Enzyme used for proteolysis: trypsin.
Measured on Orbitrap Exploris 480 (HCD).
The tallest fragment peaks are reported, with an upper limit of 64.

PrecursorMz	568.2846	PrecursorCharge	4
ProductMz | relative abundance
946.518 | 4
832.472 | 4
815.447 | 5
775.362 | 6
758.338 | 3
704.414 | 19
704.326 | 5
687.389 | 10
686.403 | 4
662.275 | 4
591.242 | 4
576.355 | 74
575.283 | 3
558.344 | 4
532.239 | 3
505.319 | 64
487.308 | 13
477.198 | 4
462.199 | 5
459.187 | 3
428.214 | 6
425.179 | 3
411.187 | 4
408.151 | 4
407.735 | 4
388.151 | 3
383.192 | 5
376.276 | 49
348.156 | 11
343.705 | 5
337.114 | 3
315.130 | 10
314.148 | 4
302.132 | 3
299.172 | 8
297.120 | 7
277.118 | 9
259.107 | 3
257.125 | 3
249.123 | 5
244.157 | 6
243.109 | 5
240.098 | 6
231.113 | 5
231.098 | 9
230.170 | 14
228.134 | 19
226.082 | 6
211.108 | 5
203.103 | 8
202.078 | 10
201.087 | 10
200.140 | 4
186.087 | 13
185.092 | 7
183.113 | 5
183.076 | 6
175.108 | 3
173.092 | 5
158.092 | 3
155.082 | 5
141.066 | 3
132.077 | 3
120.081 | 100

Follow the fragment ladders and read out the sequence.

Charge 4+ and m/z 568.2846 put the neutral mass of the precursor at 2269.109 Da.

y ladder as read from the C-terminus, with water plus a proton (19.018) as the base:
y1 376.276: +357.258 = K(+229.16)
y2 505.319: +129.043 = E
y3 576.355: +71.036 = A
y4 704.414: +128.059 = Q
y5 832.472: +128.058 = Q
y6 946.518: +114.046 = N
Whole peptide (MH+) minus the last y ion: 1323.60 = an unresolved gap

Stepping through the b ions from the N-terminus, beginning from a proton (1.007):
b2 228.134: +227.127 = possibly A + R, or L/I + N, or Q + V (order not shown)
b3 299.172: +71.038 = A
b4 428.214: +129.042 = E
b5 575.283: +147.069 = F
b6 704.326: +129.043 = E
b7 775.362: +71.036 = A

From b 775.362, y 946.518 and the neutral mass: 549.24 = an unresolved gap

From these steps alone: [227.127]AEFEA[549.24]NQQAEK(+229.16).

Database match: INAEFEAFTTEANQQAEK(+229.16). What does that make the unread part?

The gap of 227.127 is IN, calculated 227.127.
The gap of 549.24 is FTTEA, calculated 549.243.
Peptide mass: 2269.107 Da (calculated).

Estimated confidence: near certain
Interpreted peaks:
376.276 y1
505.319 y2
576.355 y3
704.414 y4
832.472 y5
946.518 y6
228.134 b2
299.172 b3
428.214 b4
575.283 b5
704.326 b6
775.362 b7
487.308 y2-H2O
244.157 y2-H2O^2
558.344 y3-H2O
686.403 y4-H2O
687.389 y4-NH3
343.705 y4-H2O^2
815.447 y5-NH3
407.735 y5-H2O^2
211.108 b2-NH3
411.187 b4-NH3
758.338 b7-NH3
200.140 a2
158.092 internal NA-CO
173.092 internal AE-CO
175.108 internal TT-CO
183.076 internal AE-H2O
185.092 internal TT-H2O
186.087 internal NA
201.087 internal AE
203.103 internal TT
231.098 internal TE
231.113 internal FT-H2O
243.109 internal NQ
249.123 internal FT
257.125 internal QQ
259.107 internal EF-H2O
277.118 internal EF
297.120 internal NAE-H2O
302.132 internal TEA
314.148 internal ANQ
315.130 internal NAE
348.156 internal AEF
462.199 internal NAEF
477.198 internal AEFE
120.081 immonium F
230.170 tag ion